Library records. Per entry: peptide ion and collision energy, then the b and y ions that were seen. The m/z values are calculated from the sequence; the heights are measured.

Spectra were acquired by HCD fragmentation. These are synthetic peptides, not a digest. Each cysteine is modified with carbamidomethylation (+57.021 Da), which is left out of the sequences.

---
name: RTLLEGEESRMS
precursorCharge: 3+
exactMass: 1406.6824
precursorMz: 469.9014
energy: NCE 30
ions:
  - [106.050, 19, "y1"]
  - [237.090, 5, "y2"]
  - [242.666, 2, "b4^2"]
  - [258.156, 5, "b2"]
  - [307.187, 5, "b5^2"]
  - [335.698, 2, "b6^2"]
  - [371.240, 80, "b3"]
  - [393.191, 10, "y3"]
  - [480.223, 69, "y4"]
  - [484.324, 100, "b4"]
  - [586.307, 13, "b10^2"]
  - [609.266, 88, "y5"]
  - [613.367, 54, "b5"]
  - [651.827, 2, "b11^2"]
  - [670.388, 44, "b6"]
  - [738.309, 15, "y6"]
  - [795.330, 48, "y7"]
  - [799.431, 15, "b7"]
  - [924.373, 6, "y8"]

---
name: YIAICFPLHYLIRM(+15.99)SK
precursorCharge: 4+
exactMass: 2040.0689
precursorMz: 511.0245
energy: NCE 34
ions:
  - [147.113, 7, "y1"]
  - [234.145, 3, "y2"]
  - [277.155, 22, "b2"]
  - [348.192, 11, "b3"]
  - [425.241, 5, "y10^3"]
  - [463.760, 4, "y7^2"]
  - [527.607, 7, "y12^3"]
  - [532.289, 31, "y8^2"]
  - [537.281, 7, "y4"]
  - [565.302, 4, "y13^3"]
  - [588.832, 11, "y9^2"]
  - [637.358, 100, "y10^2"]
  - [650.365, 6, "y5"]
  - [710.892, 49, "y11^2"]
  - [763.449, 13, "y6"]
  - [790.907, 91, "y12^2"]
  - [847.449, 11, "y13^2"]
  - [882.968, 6, "y14^2"]
  - [926.513, 20, "y7"]
  - [1063.572, 12, "y8"]
  - [1176.656, 3, "y9"]
  - [1273.708, 11, "y10"]

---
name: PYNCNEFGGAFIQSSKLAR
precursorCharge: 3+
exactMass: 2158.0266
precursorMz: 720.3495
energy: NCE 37
ions:
  - [175.119, 27, "y1"]
  - [244.171, 4, "y4^2"]
  - [246.156, 5, "y2"]
  - [261.123, 17, "b2"]
  - [359.240, 19, "y3"]
  - [375.166, 17, "b3"]
  - [451.775, 5, "y8^2"]
  - [487.335, 5, "y4"]
  - [574.367, 23, "y5"]
  - [617.849, 6, "y12^2"]
  - [649.240, 7, "b5"]
  - [661.399, 71, "y6"]
  - [691.383, 5, "y13^2"]
  - [778.282, 25, "b6"]
  - [789.458, 100, "y7"]
  - [902.542, 60, "y8"]
  - [1049.610, 32, "y9"]
  - [1110.431, 6, "b10"]
  - [1177.669, 12, "y11"]
  - [1234.690, 30, "y12"]
  - [1381.759, 16, "y13"]

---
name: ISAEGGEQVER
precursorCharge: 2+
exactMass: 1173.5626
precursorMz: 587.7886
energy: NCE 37
ions:
  - [175.119, 32, "y1"]
  - [201.123, 30, "b2"]
  - [272.160, 5, "b3"]
  - [304.162, 16, "y2"]
  - [330.669, 1, "y5^2"]
  - [359.180, 1, "y6^2"]
  - [387.691, 1, "y7^2"]
  - [401.203, 2, "b4"]
  - [403.230, 13, "y3"]
  - [452.212, 1, "y8^2"]
  - [458.225, 1, "b5"]
  - [487.731, 1, "y9^2"]
  - [531.289, 23, "y4"]
  - [644.289, 1, "b7"]
  - [660.331, 7, "y5"]
  - [717.353, 19, "y6"]
  - [772.347, 1, "b8"]
  - [774.374, 100, "y7"]
  - [903.417, 41, "y8"]
  - [974.454, 49, "y9"]
  - [1061.486, 57, "y10"]

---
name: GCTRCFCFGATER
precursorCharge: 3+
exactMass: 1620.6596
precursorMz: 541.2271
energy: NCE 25
ions:
  - [175.119, 5, "y1"]
  - [203.108, 1, "y3^2"]
  - [218.059, 8, "b2"]
  - [304.162, 2, "y2"]
  - [318.123, 1, "b5^2"]
  - [340.672, 10, "y6^2"]
  - [391.657, 11, "b6^2"]
  - [405.209, 16, "y3"]
  - [420.687, 4, "y7^2"]
  - [471.673, 25, "b7^2"]
  - [475.208, 5, "b4"]
  - [476.246, 19, "y4"]
  - [533.268, 100, "y5"]
  - [545.207, 7, "b8^2"]
  - [573.718, 5, "b9^2"]
  - [609.236, 2, "b10^2"]
  - [635.239, 8, "b5"]
  - [652.287, 8, "y10^2"]
  - [680.336, 69, "y6"]
  - [702.811, 54, "y11^2"]
  - [782.307, 16, "b6"]
  - [840.367, 14, "y7"]
  - [942.338, 16, "b7"]
  - [987.435, 1, "y8"]
  - [1089.406, 1, "b8"]
  - [1146.428, 1, "b9"]

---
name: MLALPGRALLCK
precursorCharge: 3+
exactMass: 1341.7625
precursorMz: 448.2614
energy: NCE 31
ions:
  - [147.113, 7, "y1"]
  - [245.132, 15, "b2"]
  - [307.143, 13, "y2"]
  - [316.169, 8, "b3"]
  - [409.239, 1, "y7^2"]
  - [420.228, 3, "y3"]
  - [457.766, 100, "y8^2"]
  - [514.308, 21, "y9^2"]
  - [533.312, 1, "y4"]
  - [549.826, 43, "y10^2"]
  - [604.349, 1, "y5"]
  - [606.368, 20, "y11^2"]
  - [760.450, 1, "y6"]
  - [817.471, 3, "y7"]
  - [914.524, 41, "y8"]
  - [1027.608, 2, "y9"]
  - [1098.645, 1, "y10"]

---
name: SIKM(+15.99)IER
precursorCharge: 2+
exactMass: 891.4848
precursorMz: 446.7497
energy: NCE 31
ions:
  - [175.119, 56, "y1"]
  - [201.123, 22, "b2"]
  - [304.162, 10, "y2"]
  - [346.692, 100, "y5^2"]
  - [403.234, 16, "y6^2"]
  - [417.246, 34, "y3"]
  - [476.254, 3, "b4"]
  - [564.281, 58, "y4"]
  - [589.338, 4, "b5"]
  - [692.376, 94, "y5"]
  - [718.380, 3, "b6"]